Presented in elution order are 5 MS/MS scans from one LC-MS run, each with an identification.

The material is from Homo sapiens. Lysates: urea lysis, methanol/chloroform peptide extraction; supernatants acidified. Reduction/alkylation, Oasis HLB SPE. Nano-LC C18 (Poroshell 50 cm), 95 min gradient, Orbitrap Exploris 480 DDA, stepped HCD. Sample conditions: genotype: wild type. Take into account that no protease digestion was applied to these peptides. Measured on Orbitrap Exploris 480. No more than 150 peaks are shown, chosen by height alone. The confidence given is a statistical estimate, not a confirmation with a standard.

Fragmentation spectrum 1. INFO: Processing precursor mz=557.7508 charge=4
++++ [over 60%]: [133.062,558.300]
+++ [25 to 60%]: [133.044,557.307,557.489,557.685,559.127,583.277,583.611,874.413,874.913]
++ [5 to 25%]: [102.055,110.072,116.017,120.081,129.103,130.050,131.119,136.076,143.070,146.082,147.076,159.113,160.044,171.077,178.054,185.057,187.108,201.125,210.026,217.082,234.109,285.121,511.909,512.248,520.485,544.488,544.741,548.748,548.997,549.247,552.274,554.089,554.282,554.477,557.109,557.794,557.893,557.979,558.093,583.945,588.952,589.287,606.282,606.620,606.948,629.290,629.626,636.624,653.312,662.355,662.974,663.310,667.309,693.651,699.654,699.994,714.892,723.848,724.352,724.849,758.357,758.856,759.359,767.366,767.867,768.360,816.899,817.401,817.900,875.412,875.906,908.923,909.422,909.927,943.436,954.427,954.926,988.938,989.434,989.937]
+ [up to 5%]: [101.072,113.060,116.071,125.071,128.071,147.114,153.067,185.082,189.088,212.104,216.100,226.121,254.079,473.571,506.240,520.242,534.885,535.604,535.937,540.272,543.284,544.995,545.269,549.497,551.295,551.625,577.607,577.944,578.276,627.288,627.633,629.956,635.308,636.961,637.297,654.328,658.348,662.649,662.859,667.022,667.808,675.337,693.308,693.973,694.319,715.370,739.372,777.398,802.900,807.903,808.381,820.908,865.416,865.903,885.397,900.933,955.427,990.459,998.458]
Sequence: KDQC(+57.02)DKC(+57.02)REILSVDC(+57.02)STN (0.90)
Intensity explained: 39%
Source protein: Clusterin (CLU, P10909)
Annotation: y1 at 133.062; b14^3+ at 583.277; b14^2+ at 874.413; b14^2+ isotope at 874.913; b14^3+ isotope at 583.611; immonium C(cam) at 133.044; b12^2+ at 767.366; b14^3+ 2nd isotope at 583.945; b14^2+ 2nd isotope at 875.412; b12^2+ isotope at 767.867; b13^2+ at 816.899; y2 at 234.109; b11^2+ at 723.848; b12-18^2+ at 758.357; b16-18^2+ isotope at 989.434; b11^2+ isotope at 724.352; b13^2+ isotope at 817.401; b16-18^2+ at 988.938; b12-18^2+ isotope at 758.856; b15^2+ isotope at 954.926; b10^2+ at 667.309; immonium E at 102.055; b15^2+ at 954.427; b16-18^2+ 2nd isotope at 989.937; b13^2+ 2nd isotope at 817.900; y2-17 at 217.082; b12^3+ isotope at 512.248; b12^3+ at 511.909; b12-18^2+ 2nd isotope at 759.359; b15^3+ at 636.624; b11^2+ 2nd isotope at 724.849; b15^3+ 2nd isotope at 637.297; b10^2+ isotope at 667.808; b2-18 at 226.121; b13-17^2+ at 808.381; b14-17^2+ at 865.903; b15^2+ 2nd isotope at 955.427; y2-18 at 216.100; b13-18^2+ at 807.903; b14-18^2+ at 865.416; immonium Q at 101.072; y9-18 at 990.459; b15^3+ isotope at 636.961

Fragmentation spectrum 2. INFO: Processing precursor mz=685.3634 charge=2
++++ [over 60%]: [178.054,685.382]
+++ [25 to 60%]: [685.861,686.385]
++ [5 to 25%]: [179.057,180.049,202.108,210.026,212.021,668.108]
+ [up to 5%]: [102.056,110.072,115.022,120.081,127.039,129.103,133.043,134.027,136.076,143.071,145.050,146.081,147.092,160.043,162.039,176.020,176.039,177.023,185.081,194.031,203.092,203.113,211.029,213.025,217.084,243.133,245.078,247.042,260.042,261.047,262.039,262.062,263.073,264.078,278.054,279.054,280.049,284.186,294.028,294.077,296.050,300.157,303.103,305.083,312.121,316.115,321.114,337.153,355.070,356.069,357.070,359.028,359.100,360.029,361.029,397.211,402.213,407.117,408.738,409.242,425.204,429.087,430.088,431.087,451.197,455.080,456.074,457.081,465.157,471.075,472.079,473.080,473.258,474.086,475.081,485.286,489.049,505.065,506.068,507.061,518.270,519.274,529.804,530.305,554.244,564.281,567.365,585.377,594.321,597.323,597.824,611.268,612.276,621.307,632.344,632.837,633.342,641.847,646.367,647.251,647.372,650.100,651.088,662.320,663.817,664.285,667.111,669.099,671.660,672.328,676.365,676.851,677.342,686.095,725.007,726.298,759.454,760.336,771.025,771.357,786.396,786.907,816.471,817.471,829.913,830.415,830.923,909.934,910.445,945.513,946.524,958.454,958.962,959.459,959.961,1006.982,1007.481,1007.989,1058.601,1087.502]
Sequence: (-17.03)-QAEIEGLKGQRAS (0.90)
Intensity explained: 8%
Source protein: Keratin, type II cytoskeletal 8 (KRT8, P05787)
Annotation: y8 at 816.471; y5 at 518.270; y6 at 646.367; y9 at 945.513; b4 at 425.204; parent-17^2+ at 676.851; b6 at 611.268; y8^2+ at 408.738; a4 at 397.211; y10^2+ at 529.804; y8 isotope at 817.471; y9 isotope at 946.524; b3 at 312.121; y5 isotope at 519.274; y9^2+ at 473.258; b5 at 554.244; b11^2+ at 597.323; immonium E at 102.056; b12^2+ at 632.837; y6 isotope at 647.372; b12^2+ isotope at 633.342; y8^2+ isotope at 409.242; y10^2+ isotope at 530.305; b6 isotope at 612.276; y7 at 759.454; y11^2+ at 594.321; y10 at 1058.601; b11^2+ isotope at 597.824

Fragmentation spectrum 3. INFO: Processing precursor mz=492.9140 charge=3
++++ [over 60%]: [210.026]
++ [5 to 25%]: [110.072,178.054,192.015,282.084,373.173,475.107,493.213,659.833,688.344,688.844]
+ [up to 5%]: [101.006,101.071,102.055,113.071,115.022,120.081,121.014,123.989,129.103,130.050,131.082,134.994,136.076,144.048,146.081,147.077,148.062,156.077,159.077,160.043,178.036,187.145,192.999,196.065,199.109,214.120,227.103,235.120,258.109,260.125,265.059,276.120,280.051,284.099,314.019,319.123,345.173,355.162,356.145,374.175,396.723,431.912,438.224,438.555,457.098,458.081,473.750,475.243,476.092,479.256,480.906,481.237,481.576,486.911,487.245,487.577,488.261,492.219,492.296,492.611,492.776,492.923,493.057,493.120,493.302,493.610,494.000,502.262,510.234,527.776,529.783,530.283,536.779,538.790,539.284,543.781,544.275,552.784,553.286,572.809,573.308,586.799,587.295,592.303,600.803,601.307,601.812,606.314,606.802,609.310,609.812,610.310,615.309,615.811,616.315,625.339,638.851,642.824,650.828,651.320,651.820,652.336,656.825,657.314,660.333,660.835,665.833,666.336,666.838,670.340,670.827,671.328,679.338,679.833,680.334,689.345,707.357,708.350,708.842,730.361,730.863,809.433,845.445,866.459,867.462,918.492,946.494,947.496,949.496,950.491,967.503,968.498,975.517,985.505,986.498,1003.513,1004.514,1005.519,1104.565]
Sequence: TGTYRQLFHPEQ (0.99)
Intensity explained: 31%
Annotation: y11^2+ at 688.344; y3 at 373.173; y11^2+ isotope at 688.844; y10^2+ at 659.833; immonium H at 110.072; b2 at 159.077; y1 at 147.077; y10^2+ isotope at 660.333; y1-17 at 130.050; a2 at 131.082; y11-18^2+ at 679.338; y11-18^2+ isotope at 679.833; y9^2+ at 609.310; parent-18^3+ at 486.911; b8 at 967.503; b11^2+ at 665.833; y11-18^2+ 2nd isotope at 680.334; parent-18^3+ isotope at 487.245; immonium F at 120.081; y3-17 at 356.145; y11^2+ 2nd isotope at 689.345; y2-18 at 258.109; y3 isotope at 374.175; b11-17^2+ at 657.314; b10^2+ at 601.307; y9^2+ isotope at 609.812; b8 isotope at 968.498; immonium Y at 136.076; y3-18 at 355.162; immonium E at 102.055; y10-17^2+ at 651.320; immonium Q at 101.071; b11^2+ isotope at 666.336; b9^2+ at 552.784; y10^2+ 2nd isotope at 660.835; b8-18 at 949.496; b11-18^2+ at 656.825; y10-17^2+ isotope at 651.820; b9-18^2+ at 543.781; y4-18 at 492.219; y4 at 510.234; y2 at 276.120; b11^2+ 2nd isotope at 666.838; y8^2+ at 527.776; y10-18^2+ at 650.828; b9^2+ isotope at 553.286; b8-18 isotope at 950.491; parent-18^3+ 2nd isotope at 487.577; b9 at 1104.565; b6-18^2+ at 345.173; b6 at 707.357; y9^2+ 2nd isotope at 610.310; b10-18^2+ at 592.303; b10^2+ isotope at 601.812; b9-17^2+ at 544.275; b3 at 260.125

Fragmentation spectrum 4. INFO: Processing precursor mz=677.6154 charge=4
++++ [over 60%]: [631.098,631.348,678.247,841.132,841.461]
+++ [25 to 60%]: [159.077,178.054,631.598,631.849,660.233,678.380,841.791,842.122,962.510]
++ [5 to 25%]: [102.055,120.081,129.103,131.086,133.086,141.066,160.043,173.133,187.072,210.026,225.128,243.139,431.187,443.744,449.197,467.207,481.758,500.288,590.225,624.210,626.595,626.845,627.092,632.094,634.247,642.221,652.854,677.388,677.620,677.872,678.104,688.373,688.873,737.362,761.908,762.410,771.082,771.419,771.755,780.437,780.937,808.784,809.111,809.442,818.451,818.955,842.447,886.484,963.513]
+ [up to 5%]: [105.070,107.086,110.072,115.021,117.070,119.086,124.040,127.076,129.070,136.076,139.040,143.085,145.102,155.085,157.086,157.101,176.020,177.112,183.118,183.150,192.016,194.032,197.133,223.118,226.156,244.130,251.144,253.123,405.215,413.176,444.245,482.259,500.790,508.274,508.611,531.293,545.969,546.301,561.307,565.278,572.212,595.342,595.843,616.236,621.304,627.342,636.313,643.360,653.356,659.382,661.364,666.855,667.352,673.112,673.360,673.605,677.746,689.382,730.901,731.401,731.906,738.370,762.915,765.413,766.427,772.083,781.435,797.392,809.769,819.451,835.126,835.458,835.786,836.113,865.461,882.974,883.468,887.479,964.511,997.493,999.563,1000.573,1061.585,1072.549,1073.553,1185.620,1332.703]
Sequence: GEPLGRVSFELFADKVPKTAENFR (0.99)
Intensity explained: 51%
Source protein: Peptidyl-prolyl cis-trans isomerase A (PPIA, P62937)
Annotation: y22^4+ isotope at 631.348; y22^3+ isotope at 841.461; y22^4+ at 631.098; y22^3+ at 841.132; y22^4+ 2nd isotope at 631.598; y22^3+ 2nd isotope at 841.791; y8 at 962.510; y22^4+ 3rd isotope at 631.849; a2 at 159.077; y22^3+ 3rd isotope at 842.122; b2 at 187.072; y13^2+ at 761.908; immonium F at 120.081; y8 isotope at 963.513; y20^3+ isotope at 771.419; y13^2+ isotope at 762.410; y12^2+ at 688.373; y20^3+ at 771.082; y8^2+ at 481.758; y21^3+ at 808.784; y14^2+ at 818.451; immonium E at 102.055; y12^2+ isotope at 688.873; y20^3+ 2nd isotope at 771.755; y14^2+ isotope at 818.955; y6 at 737.362; y11^2+ at 652.854; y13^2+ 2nd isotope at 762.915; y10^2+ at 595.342; y5 at 636.313; y13^3+ at 508.274; parent-17^4+ at 673.360; b10 at 1072.549; y8^2+ isotope at 482.259; b12^2+ at 666.855; y9 at 1061.585; y8 2nd isotope at 964.511; y13^3+ isotope at 508.611; y14^3+ at 545.969; y20^3+ 3rd isotope at 772.083; y14^2+ 2nd isotope at 819.451; y9^2+ at 531.293; y15^2+ isotope at 883.468; b12 at 1332.703; y10^2+ isotope at 595.843; y4 at 565.278; y6 isotope at 738.370; parent-18^4+ at 673.112; y14^3+ isotope at 546.301; b12^2+ isotope at 667.352; y11^2+ isotope at 653.356; parent-17^4+ isotope at 673.605; y7 at 865.461; b10 isotope at 1073.553; y15^2+ at 882.974

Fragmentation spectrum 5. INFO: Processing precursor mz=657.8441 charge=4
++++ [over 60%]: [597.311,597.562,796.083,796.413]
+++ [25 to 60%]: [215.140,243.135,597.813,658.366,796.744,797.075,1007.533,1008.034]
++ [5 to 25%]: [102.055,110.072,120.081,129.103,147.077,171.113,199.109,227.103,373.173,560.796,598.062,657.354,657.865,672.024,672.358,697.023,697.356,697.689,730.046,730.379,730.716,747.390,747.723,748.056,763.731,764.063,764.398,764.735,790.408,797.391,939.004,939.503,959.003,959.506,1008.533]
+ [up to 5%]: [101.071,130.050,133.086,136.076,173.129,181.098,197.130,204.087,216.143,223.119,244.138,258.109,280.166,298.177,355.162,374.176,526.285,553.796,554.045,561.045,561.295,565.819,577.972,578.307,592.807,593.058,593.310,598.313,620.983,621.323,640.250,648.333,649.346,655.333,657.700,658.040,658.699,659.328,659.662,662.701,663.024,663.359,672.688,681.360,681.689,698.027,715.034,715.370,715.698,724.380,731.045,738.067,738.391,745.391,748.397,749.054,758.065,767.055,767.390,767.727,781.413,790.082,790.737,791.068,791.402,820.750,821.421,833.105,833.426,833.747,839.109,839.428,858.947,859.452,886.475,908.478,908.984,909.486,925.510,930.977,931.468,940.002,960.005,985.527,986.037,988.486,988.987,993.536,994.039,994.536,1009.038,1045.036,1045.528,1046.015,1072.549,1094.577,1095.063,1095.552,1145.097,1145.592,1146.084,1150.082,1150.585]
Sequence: LEPTVIDEVRTGTYRQLFHPEQ (0.90)
Intensity explained: 66%
Annotation: y20^3+ isotope at 796.413; y20^3+ at 796.083; y20^4+ isotope at 597.562; y20^4+ at 597.311; y20^3+ 2nd isotope at 796.744; y20^4+ 2nd isotope at 597.813; a2 at 215.140; y20^3+ 3rd isotope at 797.075; b2 at 243.135; y19^3+ isotope at 764.063; y3 at 373.173; y20^4+ 3rd isotope at 598.062; y18^3+ isotope at 730.379; y19^3+ at 763.731; y18^3+ at 730.046; y19^3+ 2nd isotope at 764.398; y18^3+ 2nd isotope at 730.716; y17^3+ at 697.023; y17^3+ isotope at 697.356; internal PT at 199.109; y1 at 147.077; immonium H at 110.072; internal EP at 227.103; internal PT-28 at 171.113; immonium E at 102.055; y17^3+ 2nd isotope at 697.689; y19^3+ 3rd isotope at 764.735; immonium F at 120.081; y17^2+ isotope at 1045.528; y19^2+ isotope at 1145.592; y14^3+ isotope at 578.307; y14^3+ at 577.972; y17^2+ at 1045.036; y3 isotope at 374.176; y18^2+ at 1094.577; y18^3+ 3rd isotope at 731.045; a2 isotope at 216.143; internal PT-18 at 181.098; y15^3+ at 620.983; b2 isotope at 244.138; y19^2+ at 1145.097; y19^2+ 2nd isotope at 1146.084; y16^2+ at 988.486; internal PTV at 298.177; internal PTV-18 at 280.166; y16^2+ isotope at 988.987; immonium Y at 136.076; y1-17 at 130.050; y2-18 at 258.109; y17^3+ 3rd isotope at 698.027; y15^2+ at 930.977; immonium Q at 101.071; y21^3+ at 839.109; internal PTVIDE at 655.333; y3-18 at 355.162